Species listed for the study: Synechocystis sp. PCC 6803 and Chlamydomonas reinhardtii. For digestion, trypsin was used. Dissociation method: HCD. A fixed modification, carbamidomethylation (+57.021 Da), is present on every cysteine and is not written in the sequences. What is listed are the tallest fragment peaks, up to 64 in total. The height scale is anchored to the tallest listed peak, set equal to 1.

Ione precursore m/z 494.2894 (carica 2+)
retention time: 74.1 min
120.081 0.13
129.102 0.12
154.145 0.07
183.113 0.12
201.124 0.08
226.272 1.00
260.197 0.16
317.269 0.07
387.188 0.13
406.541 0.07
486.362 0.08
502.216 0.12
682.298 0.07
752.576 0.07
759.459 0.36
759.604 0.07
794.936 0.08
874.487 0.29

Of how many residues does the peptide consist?
Peptide length = 9 residues.

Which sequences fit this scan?
#1 LDGSELLLK: 99%

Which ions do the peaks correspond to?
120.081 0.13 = ?
129.102 0.12 = y1-H2O
154.145 0.07 = ?
183.113 0.12 = ?
201.124 0.08 = a2
226.272 1.00 = ?
260.197 0.16 = y2
317.269 0.07 = ?
387.188 0.13 = GSEL internal
406.541 0.07 = ?
486.362 0.08 = y4
502.216 0.12 = b5
682.298 0.07 = ?
752.576 0.07 = ?
759.459 0.36 = y7
759.604 0.07 = ?
794.936 0.08 = ?
874.487 0.29 = y8

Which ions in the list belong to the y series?
y2, y4, y7 and y8.

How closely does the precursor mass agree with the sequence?
m/z calculated: 494.2897. Resulting error: -0.6 ppm.

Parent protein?
PWI domain-containing protein (CHLRE_08g375084v5, A0A2K3DHN1, Chlamydomonas reinhardtii), residues 155 to 163.